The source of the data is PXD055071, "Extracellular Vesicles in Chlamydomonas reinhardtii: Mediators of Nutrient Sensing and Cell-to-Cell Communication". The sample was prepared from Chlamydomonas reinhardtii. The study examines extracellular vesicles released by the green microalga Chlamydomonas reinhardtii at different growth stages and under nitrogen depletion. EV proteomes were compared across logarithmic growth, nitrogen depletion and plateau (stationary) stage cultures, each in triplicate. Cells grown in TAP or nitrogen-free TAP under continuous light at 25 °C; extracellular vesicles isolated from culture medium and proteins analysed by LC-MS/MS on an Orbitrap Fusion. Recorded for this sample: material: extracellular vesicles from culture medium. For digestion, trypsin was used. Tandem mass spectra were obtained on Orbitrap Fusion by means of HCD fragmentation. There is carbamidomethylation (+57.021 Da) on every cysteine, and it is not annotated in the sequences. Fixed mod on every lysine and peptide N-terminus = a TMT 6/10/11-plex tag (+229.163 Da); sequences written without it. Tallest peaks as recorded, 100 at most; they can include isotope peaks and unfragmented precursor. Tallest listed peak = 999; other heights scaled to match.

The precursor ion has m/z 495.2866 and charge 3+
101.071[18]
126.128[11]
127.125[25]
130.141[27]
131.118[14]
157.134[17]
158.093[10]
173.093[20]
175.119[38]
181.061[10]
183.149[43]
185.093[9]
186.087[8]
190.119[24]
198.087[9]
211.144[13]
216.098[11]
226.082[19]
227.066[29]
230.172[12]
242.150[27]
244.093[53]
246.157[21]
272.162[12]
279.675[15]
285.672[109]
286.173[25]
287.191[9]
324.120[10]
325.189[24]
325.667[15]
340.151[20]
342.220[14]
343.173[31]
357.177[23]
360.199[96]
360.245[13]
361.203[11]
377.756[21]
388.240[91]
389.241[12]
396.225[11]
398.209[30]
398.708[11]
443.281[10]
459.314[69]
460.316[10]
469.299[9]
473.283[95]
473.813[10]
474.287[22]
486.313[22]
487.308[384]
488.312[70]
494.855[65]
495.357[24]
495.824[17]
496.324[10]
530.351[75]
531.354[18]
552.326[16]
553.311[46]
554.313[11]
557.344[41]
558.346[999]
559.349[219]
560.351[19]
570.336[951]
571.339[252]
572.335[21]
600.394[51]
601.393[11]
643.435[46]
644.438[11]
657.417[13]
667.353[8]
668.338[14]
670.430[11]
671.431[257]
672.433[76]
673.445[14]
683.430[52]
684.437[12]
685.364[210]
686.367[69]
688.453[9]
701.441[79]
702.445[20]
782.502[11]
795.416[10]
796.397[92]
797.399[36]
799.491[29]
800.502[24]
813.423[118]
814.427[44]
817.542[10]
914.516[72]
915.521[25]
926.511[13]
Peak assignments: 175.119 (y(1) +R); 246.157 (y(2) +A); 360.199 (y(3) +N); 473.283 (y(4) +I); 570.336 (y(5) +P); 285.672 (y(5)++); 685.364 (y(6) +D); 813.423 (y(7) +Q); 926.511 (y(8) +L); 287.191 (b(1) +G); 388.240 (b(2) +T); 487.308 (b(3) +V); 558.346 (b(4) +A); 671.431 (b(5) +L); 799.491 (b(6) +Q); 914.516 (b(7) +D); 158.093 (y(1)-NH3); 343.173 (y(3)-NH3); 553.311 (y(5)-NH3); 667.353 (y(6)-H2O); 668.338 (y(6)-NH3); 795.416 (y(7)-H2O); 796.397 (y(7)-NH3); 398.209 (y(7)-H2O++); 469.299 (b(3)-H2O); 360.245 (a(2)); 459.314 (a(3)); 530.351 (a(4)); 643.435 (a(5)); 183.149 (internal-PI-CO); 186.087 (internal-NA); 211.144 (internal-PI); 216.098 (internal-QD-CO); 242.150 (internal-LQ); 244.093 (internal-QD); 272.162 (internal-TVA); 325.189 (internal-PIN); 357.177 (internal-LQD); 396.225 (internal-PINA); 101.071 (imm Q); 230.172 (intact tag); 126.128 (tag reporter); 127.125 (tag reporter); 130.141 (tag reporter); 286.173 (y(5)++ isotope); 361.203 (y(3) isotope); 389.241 (b(2) isotope); 398.708 (y(7)-H2O++ isotope); 460.316 (a(3) isotope); 474.287 (y(4) isotope); 488.312 (b(3) isotope); 531.354 (a(4) isotope); 554.313 (y(5)-NH3 isotope); 559.349 (b(4) isotope); 560.351 (b(4) 2nd isotope); 571.339 (y(5) isotope); 644.438 (a(5) isotope); 672.433 (b(5) isotope); 686.367 (y(6) isotope); 797.399 (y(7)-NH3 isotope); 814.427 (y(7) isotope); 915.521 (b(7) isotope)
Sequences that fit:
1. GTVALQDPINAR (0.99)
Precursor mass error: +1.5 ppm
Explained intensity: 87%
Bonds covered: 11 of 11
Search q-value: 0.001
Neutral mass: 1482.838 Da
Order not fixed by the main ion series: none